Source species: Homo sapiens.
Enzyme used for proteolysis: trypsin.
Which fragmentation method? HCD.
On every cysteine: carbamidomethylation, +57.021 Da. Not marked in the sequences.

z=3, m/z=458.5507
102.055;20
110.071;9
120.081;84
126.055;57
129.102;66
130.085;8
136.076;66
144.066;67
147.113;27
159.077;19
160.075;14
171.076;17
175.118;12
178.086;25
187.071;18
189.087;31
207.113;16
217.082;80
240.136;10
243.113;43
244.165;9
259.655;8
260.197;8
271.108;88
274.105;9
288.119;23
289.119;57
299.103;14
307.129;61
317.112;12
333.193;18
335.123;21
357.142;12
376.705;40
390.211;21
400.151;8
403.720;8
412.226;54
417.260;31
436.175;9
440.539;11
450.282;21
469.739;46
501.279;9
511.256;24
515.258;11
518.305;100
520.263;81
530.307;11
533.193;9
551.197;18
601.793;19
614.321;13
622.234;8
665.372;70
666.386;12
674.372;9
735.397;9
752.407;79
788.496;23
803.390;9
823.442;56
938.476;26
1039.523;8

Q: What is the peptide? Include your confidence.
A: (+42.01)-EYTDASFTNRK
ID confidence: almost certain, 99%

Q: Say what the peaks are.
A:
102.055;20 E immonium
110.071;9 n/a
120.081;84 F immonium
126.055;57 n/a
129.102;66 y1-H2O
130.085;8 y1-NH3
136.076;66 Y immonium
144.066;67 a1
147.113;27 y1
159.077;19 AS internal
160.075;14 n/a
171.076;17 n/a
175.118;12 n/a
178.086;25 n/a
187.071;18 DA internal
189.087;31 TD-CO internal
207.113;16 n/a
217.082;80 TD internal
240.136;10 n/a
243.113;43 n/a
244.165;9 n/a
259.655;8 y4 2+
260.197;8 n/a
271.108;88 n/a
274.105;9 DAS internal
288.119;23 TDA internal
289.119;57 n/a
299.103;14 n/a
307.129;61 a2
317.112;12 b2-H2O
333.193;18 y5 2+
335.123;21 b2
357.142;12 n/a
376.705;40 y6 2+
390.211;21 n/a
400.151;8 n/a
403.720;8 n/a
412.226;54 y7 2+
417.260;31 y3
436.175;9 b3
440.539;11 n/a
450.282;21 n/a
469.739;46 y8 2+
501.279;9 y4-NH3
511.256;24 y9-H2O 2+
515.258;11 n/a
518.305;100 y4
520.263;81 y9 2+
530.307;11 n/a
533.193;9 b4-H2O
551.197;18 b4
601.793;19 y10 2+
614.321;13 n/a
622.234;8 b5
665.372;70 y5
666.386;12 n/a
674.372;9 n/a
735.397;9 n/a
752.407;79 y6
788.496;23 n/a
803.390;9 n/a
823.442;56 y7
938.476;26 y8
1039.523;8 y9

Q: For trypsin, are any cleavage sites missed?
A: 1 missed, following R10.

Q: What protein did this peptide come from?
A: Ceruloplasmin (CP, P00450), residues 427 to 437.

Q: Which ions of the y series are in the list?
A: y1, y3, y4, y5, y6, y7, y8, y9 and y10.